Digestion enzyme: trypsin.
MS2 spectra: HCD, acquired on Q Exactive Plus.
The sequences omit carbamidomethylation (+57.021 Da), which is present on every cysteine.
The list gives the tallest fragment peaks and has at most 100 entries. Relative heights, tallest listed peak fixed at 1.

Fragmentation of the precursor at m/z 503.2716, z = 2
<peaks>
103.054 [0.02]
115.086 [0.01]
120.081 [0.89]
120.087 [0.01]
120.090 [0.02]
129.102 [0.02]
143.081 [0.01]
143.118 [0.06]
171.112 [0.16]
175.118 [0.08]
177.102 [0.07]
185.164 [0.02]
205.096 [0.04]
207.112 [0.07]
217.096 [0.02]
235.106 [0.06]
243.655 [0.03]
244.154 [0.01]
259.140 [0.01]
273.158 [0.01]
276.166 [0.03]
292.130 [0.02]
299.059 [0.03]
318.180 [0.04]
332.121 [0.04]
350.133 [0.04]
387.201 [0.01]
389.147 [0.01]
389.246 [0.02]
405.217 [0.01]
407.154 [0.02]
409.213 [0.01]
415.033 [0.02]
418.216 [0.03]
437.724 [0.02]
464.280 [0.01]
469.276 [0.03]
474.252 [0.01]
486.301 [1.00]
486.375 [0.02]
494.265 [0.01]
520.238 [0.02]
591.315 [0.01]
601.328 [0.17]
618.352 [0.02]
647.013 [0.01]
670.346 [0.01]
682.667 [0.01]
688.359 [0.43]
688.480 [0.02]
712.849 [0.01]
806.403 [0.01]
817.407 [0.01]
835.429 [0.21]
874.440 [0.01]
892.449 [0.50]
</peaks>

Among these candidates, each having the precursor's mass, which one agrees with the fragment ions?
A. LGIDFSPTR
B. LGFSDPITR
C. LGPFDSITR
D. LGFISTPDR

Candidate B. Matched b and y ion counts: 6 for A, 13 for B, 8 for C and 8 for D.

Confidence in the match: near certain, 99%
What each peak is:
F immonium	120.081
a2	143.118
b2	171.112
y1	175.118
int(GF-CO)	177.102
int(GF)	205.096
int(FS-CO)	207.112
int(FS-H2O)	217.096
int(FS)	235.106
y4^2	243.655
y4^2 13C	244.154
y2-NH3	259.140
y2	276.166
int(GFS)	292.130
b3	318.180
int(FSD-H2O)	332.121
int(FSD)	350.133
b4-H2O	387.201
y3	389.246
int(GFSD)	407.154
y7-H2O^2	409.213
y7^2	418.216
y8-H2O^2	437.724
y4-NH3	469.276
y4	486.301
prec-H2O^2	494.265
b5	520.238
y5	601.328
y6-H2O	670.346
y6	688.359
y7	835.429
y8-H2O	874.440
y8	892.449